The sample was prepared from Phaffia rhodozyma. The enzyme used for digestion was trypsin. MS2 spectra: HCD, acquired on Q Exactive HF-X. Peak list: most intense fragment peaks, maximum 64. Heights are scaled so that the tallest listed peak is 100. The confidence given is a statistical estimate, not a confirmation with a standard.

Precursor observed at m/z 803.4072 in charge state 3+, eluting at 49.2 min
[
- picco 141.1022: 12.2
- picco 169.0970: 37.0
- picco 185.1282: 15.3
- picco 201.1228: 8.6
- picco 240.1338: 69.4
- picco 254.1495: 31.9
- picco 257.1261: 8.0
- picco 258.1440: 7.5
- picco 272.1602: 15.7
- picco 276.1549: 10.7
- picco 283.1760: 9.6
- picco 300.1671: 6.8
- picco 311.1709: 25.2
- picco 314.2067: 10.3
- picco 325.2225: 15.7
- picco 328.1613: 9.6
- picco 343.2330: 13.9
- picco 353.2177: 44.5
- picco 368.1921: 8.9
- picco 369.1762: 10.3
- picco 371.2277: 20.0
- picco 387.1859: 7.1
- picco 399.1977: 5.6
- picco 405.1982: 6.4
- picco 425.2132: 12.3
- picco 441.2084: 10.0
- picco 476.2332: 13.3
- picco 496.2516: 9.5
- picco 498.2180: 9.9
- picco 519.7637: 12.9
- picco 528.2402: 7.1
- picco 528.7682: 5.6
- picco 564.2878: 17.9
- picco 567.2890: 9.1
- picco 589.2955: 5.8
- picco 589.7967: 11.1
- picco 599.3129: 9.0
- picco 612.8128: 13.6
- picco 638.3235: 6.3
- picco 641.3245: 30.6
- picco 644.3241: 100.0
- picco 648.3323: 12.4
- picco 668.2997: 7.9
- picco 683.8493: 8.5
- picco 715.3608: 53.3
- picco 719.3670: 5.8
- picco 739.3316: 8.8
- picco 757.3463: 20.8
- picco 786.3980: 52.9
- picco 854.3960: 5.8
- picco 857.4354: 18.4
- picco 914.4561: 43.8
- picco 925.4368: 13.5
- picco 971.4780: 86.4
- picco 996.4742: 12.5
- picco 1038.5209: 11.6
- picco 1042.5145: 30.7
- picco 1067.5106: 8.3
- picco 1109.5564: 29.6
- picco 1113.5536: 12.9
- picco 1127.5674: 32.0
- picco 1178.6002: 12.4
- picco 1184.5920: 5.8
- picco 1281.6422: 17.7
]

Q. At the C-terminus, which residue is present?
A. Lysine, symbol K.

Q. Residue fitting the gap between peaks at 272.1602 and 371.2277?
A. The gap is 99.0675, which matches valine (V), residue mass 99.0684.

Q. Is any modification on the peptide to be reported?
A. The answer is no.

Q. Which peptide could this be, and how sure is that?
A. LASVPSGGAASSAAPAAAGGAAAPAAEEK, 99%

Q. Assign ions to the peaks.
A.
141.1022 int. AP-CO
169.0970 int. AP
185.1282 b2
240.1338 int. AAP
254.1495 b3-H2O
257.1261 int. GGAA
258.1440 y2-H2O
272.1602 b3
276.1549 y2
311.1709 int. AAPA
343.2330 a4
353.2177 b4-H2O
368.1921 int. PAAAG
369.1762 int. PAAE
371.2277 b4
387.1859 y3-H2O
405.1982 y3
425.2132 int. PAAAGG
441.2084 int. PSGGAA
476.2332 y4
498.2180 int. PAAEE
641.3245 y15++
644.3241 y6
715.3608 y7
786.3980 y8
857.4354 y9
914.4561 y10
971.4780 y11
1038.5209 b13-H2O
1042.5145 y12
1109.5564 b14-H2O
1113.5536 y13
1127.5674 b14
1184.5920 y14
1281.6422 y15

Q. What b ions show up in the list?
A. b2, b3, b4 and b14.